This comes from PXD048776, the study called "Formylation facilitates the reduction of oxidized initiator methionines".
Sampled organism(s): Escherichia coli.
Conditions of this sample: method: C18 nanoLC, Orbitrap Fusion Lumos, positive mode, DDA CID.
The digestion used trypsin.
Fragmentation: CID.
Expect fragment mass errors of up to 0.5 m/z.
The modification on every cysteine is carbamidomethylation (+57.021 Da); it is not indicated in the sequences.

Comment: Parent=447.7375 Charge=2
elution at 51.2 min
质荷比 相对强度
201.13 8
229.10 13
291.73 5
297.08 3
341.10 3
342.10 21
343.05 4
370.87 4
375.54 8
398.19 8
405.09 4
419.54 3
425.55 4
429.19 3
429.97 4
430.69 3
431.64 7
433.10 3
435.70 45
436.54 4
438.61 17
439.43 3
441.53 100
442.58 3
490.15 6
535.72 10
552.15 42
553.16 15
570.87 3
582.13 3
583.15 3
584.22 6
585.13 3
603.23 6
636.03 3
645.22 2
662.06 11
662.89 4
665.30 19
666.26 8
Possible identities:
1. GSFIDVTR [70%]
Assigned peaks: 375.54 is y6++, 405.09 is b4+, 438.61 is parent-H2O++, 490.15 is y4+, 603.23 is y5+